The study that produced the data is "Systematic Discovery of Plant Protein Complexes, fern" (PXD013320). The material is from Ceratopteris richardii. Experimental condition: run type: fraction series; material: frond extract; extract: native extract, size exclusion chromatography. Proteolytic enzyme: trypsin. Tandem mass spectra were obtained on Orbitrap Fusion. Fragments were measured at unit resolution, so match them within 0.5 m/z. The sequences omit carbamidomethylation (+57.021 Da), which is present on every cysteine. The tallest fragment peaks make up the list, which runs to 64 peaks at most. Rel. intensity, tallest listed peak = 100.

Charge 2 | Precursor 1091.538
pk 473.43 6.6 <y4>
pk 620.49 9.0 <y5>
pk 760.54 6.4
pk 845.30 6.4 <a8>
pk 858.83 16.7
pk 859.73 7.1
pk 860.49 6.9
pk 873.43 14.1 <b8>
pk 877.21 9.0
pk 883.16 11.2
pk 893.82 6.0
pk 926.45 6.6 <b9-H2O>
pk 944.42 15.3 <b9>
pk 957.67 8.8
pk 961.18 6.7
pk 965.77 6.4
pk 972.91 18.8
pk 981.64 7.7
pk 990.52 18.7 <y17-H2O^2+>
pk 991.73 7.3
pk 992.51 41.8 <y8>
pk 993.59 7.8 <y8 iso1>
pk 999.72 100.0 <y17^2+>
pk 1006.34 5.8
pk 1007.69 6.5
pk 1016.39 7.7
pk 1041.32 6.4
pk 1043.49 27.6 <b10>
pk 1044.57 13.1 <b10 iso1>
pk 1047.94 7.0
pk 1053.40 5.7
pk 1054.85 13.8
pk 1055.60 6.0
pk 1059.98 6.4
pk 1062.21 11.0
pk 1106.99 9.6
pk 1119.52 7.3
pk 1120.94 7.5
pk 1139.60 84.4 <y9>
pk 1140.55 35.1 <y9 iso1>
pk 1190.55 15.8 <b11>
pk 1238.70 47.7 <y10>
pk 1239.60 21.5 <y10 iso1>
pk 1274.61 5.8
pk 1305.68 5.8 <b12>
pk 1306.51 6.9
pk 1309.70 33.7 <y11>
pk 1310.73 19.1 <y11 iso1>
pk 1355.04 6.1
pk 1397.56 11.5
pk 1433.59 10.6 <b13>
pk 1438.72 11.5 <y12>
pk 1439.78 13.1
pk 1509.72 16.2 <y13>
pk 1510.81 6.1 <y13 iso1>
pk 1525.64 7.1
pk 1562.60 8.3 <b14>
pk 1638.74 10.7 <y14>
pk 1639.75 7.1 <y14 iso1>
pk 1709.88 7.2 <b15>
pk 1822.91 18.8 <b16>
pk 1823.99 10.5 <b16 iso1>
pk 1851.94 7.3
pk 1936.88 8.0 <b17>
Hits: {"LAPDFEAEAVFDQEFINVK": 0.99}
Modified residues: none | Molecular formula: C101H148N22O32 | Protein match: thioredoxin-dependent peroxiredoxin (KP509_26G053500, A0A8T2RKZ8) | Protein positions: 85-103 | Species: Ceratopteris richardii | Measured neutral mass: 2181.061 Da | Cleavage: one end was not made by the enzyme | Order taken from the database: L1-A2, P3-F5, V18-K19